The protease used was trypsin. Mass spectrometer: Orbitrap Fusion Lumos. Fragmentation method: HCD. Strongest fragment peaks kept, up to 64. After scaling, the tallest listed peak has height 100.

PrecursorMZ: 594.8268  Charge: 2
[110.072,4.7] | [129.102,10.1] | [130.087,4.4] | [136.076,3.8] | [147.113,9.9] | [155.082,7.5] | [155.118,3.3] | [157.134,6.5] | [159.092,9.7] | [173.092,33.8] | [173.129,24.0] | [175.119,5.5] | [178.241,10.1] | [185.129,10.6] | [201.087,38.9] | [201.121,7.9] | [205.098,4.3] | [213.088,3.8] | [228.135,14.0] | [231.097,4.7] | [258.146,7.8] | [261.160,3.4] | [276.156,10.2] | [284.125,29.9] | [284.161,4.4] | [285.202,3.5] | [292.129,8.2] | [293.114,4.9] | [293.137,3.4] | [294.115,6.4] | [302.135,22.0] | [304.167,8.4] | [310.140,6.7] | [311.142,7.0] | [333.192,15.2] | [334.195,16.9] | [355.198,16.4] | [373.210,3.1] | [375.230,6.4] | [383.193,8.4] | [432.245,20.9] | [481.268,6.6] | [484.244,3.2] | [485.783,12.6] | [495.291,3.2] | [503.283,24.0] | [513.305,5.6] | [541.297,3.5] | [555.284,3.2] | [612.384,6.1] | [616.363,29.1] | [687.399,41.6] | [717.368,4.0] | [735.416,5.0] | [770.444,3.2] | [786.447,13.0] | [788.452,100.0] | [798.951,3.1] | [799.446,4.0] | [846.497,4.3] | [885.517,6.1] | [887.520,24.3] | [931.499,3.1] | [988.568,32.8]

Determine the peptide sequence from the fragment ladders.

The precursor's neutral mass is 1187.639 Da, given m/z 594.8268 and charge 2+.

y ladder from the C-terminus, baseline water + proton = 19.018:
y1 147.113: +128.095 = K
y2 276.156: +129.043 = E
y? 432.245: +156.089 = a gap that fits R, or G + V (order open)
y? 503.283: +71.038 = A
y? 616.363: +113.080 = L/I
y? 687.399: +71.036 = A
y? 788.452: +101.053 = T
y? 887.520: +99.068 = V
y? 988.568: +101.048 = T
From the final y ion to the full peptide (MH+): 200.08 = a gap that fits A + E (order open)

b-ion series, N-terminus onward, starting at 1.007 (a proton):
b2 201.087: +200.080 = a gap that fits A + E (order open)
b3 302.135: +101.048 = T

Partial sequence: (200.080 Da)TVTALA(156.089 Da)EK. Each L may be isoleucine.

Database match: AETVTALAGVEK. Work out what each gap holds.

- AE: calculated 200.080, observed 200.080
- GV: calculated 156.090, observed 156.089
Calculated mass 1187.640 Da; observed 1187.639 Da.

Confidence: 0.99
Peaks accounted for: 147.113: y1 | 276.156: y2 | 432.245: y4 | 503.283: y5 | 616.363: y6 | 687.399: y7 | 788.452: y8 | 887.520: y9 | 988.568: y10 | 201.087: b2 | 302.135: b3 | 129.102: y1-H2O | 130.087: y1-NH3 | 258.146: y2-H2O | 770.444: y8-H2O | 485.783: y10-H2O^2+ | 284.125: b3-H2O | 383.193: b4-H2O | 484.244: b5-H2O | 555.284: b6-H2O | 173.092: a2 | 157.134: int AL-CO | 185.129: int AL | 213.088: int ET-H2O | 228.135: int AGV | 231.097: int ET | 373.210: int TVTA